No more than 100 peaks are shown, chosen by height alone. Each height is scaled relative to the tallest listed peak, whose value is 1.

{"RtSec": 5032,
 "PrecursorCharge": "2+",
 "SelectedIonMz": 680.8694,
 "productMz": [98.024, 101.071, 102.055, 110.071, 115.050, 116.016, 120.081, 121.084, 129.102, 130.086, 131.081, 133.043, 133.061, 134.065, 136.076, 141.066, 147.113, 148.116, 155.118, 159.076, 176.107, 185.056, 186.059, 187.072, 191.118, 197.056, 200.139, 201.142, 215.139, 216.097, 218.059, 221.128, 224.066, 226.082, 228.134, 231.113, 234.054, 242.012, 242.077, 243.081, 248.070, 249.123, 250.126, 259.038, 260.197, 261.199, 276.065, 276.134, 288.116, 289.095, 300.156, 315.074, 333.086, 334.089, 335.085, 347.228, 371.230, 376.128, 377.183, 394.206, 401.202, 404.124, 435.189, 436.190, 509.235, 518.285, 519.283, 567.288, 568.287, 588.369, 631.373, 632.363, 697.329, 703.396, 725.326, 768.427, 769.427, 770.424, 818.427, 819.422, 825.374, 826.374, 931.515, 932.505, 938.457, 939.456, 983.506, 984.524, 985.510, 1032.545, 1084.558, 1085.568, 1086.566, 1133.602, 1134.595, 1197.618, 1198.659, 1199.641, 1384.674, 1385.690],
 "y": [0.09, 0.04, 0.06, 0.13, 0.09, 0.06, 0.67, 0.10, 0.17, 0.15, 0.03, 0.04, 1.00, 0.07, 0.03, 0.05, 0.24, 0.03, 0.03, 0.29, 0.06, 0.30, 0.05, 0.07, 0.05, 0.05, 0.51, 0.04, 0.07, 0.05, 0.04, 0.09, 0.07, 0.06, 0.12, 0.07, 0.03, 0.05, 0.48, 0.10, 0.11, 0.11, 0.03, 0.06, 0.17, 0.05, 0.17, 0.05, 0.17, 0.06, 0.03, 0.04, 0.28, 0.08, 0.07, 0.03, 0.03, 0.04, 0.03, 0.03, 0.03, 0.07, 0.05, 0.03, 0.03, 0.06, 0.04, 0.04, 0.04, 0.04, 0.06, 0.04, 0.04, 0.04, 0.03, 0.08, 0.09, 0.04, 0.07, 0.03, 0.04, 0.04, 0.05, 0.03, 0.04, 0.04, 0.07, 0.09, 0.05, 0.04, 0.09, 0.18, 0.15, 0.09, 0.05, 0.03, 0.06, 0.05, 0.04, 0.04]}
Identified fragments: 101.071: immonium Q, 115.050: b1, 129.102: y1-H2O, 130.086: y1-NH3, 147.113: y1, 148.116: y1 M+1, 200.139: a2, 201.142: a2 M+1, 228.134: b2, 260.197: y2, 261.199: y2 M+1, 347.228: y3, 401.202: y7-NH3++, 588.369: y5, 703.396: y6, 818.427: y7, 931.515: y8, 1032.545: y9, 1133.602: y10, 1134.595: y10 M+1
Match: (+57.02)-GLTTIDDLQSLK (prob. 85%)
Modifications: carbamidomethylation on the N-terminus
Precursor error: -0.2 ppm
Bonds covered: 10 of 11
Measured neutral mass: 1359.724 Da
Stretches of unproven order: L8-Q9

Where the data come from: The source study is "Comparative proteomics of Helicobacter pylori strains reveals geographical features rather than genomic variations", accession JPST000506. Sample conditions: organism: Helicobacter pylori. The digest was prepared with trypsin.